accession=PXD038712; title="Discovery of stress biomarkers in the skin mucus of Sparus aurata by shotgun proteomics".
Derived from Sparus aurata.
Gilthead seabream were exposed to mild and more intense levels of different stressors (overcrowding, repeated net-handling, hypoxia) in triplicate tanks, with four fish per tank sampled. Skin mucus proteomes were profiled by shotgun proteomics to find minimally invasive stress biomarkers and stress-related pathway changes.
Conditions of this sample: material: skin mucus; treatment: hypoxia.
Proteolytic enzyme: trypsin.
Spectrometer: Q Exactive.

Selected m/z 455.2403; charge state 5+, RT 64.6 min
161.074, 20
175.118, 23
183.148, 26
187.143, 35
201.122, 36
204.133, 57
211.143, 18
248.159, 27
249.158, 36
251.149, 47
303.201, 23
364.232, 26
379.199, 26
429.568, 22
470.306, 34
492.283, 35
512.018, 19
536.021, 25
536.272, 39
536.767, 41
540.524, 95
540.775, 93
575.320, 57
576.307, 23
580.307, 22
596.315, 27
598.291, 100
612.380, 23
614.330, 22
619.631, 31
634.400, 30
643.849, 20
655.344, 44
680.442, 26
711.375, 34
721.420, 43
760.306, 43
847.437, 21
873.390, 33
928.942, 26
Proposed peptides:
1) LDRETEELHHDRVPLEVGK 0.90
Formula: C97H158N30O33; Bond coverage: 5 of 18; Protein match: Endothelial differentiation-related factor 1 (EDF1, A0A671VDY7); Position in protein: 61-79; Order not fixed by the main ion series: L1-E7, H10-E16, G18-K19
Identified fragments:
161.074, 20 = ?
175.118, 23 = ?
183.148, 26 = ?
187.143, 35 = ?
201.122, 36 = a2
204.133, 57 = y2
211.143, 18 = ?
248.159, 27 = ?
249.158, 36 = ?
251.149, 47 = ?
303.201, 23 = y3
364.232, 26 = ?
379.199, 26 = ?
429.568, 22 = y11^3+
470.306, 34 = ?
492.283, 35 = ?
512.018, 19 = ?
536.021, 25 = ?
536.272, 39 = ?
536.767, 41 = ?
540.524, 95 = ?
540.775, 93 = ?
575.320, 57 = y10^2+
576.307, 23 = ?
580.307, 22 = ?
596.315, 27 = ?
598.291, 100 = ?
612.380, 23 = ?
614.330, 22 = ?
619.631, 31 = ?
634.400, 30 = ?
643.849, 20 = y11^2+
655.344, 44 = ?
680.442, 26 = ?
711.375, 34 = ?
721.420, 43 = ?
760.306, 43 = ?
847.437, 21 = ?
873.390, 33 = b7
928.942, 26 = ?